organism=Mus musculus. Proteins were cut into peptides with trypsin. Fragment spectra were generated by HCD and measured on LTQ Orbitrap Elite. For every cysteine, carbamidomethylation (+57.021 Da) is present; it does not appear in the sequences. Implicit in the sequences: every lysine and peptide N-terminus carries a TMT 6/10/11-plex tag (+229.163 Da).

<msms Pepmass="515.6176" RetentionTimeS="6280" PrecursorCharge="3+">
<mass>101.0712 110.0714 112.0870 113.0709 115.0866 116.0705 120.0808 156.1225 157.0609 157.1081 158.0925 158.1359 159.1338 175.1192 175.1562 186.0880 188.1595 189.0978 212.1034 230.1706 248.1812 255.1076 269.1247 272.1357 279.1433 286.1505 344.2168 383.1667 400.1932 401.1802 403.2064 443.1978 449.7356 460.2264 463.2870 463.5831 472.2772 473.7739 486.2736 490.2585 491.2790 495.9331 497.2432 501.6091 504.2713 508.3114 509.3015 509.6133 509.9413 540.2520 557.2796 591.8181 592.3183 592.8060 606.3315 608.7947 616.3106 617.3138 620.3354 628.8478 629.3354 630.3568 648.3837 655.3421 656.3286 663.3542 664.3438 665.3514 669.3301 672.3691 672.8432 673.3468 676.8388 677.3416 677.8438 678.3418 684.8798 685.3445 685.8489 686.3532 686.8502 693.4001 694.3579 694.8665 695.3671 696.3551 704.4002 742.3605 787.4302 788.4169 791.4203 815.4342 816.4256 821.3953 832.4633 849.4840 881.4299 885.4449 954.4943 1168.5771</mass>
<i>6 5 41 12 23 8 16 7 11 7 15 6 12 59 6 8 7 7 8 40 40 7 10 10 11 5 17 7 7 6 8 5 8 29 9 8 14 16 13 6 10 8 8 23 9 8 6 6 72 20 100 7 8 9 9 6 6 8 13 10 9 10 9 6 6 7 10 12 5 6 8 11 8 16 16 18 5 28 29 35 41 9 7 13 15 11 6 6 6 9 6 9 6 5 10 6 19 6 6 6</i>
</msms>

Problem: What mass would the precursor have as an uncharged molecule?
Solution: Evaluating 3 × (m/z − 1.00728) gives 1543.831 Da.

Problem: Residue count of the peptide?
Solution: 12 amino acid residues.

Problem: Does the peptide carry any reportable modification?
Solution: None.

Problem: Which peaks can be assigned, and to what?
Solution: 557.28 (y6+), 509.94 (parent-NH3+++), 175.12 (y1+), 112.09 (immonium R-NH3), 230.17 (cleaved tag), 460.23 (y5+), 540.25 (y6-NH3+), 881.43 (y9-NH3+), 678.34 (b11-NH3++ 13C2), 344.22 (b1+), 120.08 (immonium F), 677.84 (b11-NH3++ 13C), 677.34 (b11-NH3++), 158.09 (y1-NH3+), 486.27 (b6-NH3++), 620.34 (b10-NH3++), 279.14 (y6++), 696.36 (y7-NH3+), 272.14 (y2-NH3+), 628.85 (b10++), 630.36 (b3-NH3+), 269.12 (internal PGGG), 832.46 (b5+), 491.28 (b2+), 592.81 (y11-NH3++), 815.43 (b5-NH3+), 463.29 (a2+), 403.21 (y4+), 592.32 (b9-NH3++ 13C), 212.10 (internal PGG), 449.74 (y9++), 157.11 (y1-H2O+), 591.82 (b9-NH3++), 383.17 (internal PGGGN), 704.40 (b4+), 101.07 (immonium Q), 509.61 (parent-H2O+++), 443.20 (y5-NH3+)

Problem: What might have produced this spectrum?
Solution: NFRGQRPGGGNR (0.99)

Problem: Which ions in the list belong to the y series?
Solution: y1, y4, y5, y6 and y9.